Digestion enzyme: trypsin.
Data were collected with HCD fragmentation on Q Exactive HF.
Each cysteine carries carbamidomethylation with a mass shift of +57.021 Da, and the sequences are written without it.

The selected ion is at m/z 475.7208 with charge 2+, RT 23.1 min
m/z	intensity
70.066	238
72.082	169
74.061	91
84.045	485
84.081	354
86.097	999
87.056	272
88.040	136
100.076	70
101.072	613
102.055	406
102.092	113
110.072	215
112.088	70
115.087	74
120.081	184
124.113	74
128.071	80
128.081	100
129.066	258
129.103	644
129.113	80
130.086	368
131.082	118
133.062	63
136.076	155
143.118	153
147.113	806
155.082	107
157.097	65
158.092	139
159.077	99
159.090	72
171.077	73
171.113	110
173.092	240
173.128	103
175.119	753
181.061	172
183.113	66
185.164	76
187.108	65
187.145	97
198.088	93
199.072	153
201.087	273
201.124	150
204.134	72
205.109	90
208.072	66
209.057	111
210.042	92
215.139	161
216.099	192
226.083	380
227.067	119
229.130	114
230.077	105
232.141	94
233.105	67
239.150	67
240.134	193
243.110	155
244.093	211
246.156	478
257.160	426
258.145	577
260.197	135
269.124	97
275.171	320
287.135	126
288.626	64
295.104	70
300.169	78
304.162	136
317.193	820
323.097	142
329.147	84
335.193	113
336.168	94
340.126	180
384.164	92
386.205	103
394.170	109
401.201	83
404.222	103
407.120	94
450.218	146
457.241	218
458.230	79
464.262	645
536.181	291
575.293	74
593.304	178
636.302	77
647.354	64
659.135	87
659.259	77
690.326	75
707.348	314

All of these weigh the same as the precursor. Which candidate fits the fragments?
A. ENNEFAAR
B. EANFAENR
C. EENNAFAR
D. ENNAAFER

A
A count of matched b and y ions gives 7 for A, 3 for B, 3 for C and 5 for D.

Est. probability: 99%
Peak labels: 84.045 [Imm-E-18], 87.056 [Imm-N], 102.055 [a1], 112.088 [Imm-R-17], 120.081 [Imm-F], 129.113 [Imm-R], 158.092 [y1-17], 175.119 [y1], 216.099 [a2], 226.083 [b2-18], 227.067 [b2-17], 229.130 [y2-17], 244.093 [b2], 246.156 [y2], 300.169 [y3-17], 317.193 [y3], 340.126 [b3-18], 464.262 [y4], 575.293 [y5-18], 593.304 [y5], 690.326 [y6-17], 707.348 [y6]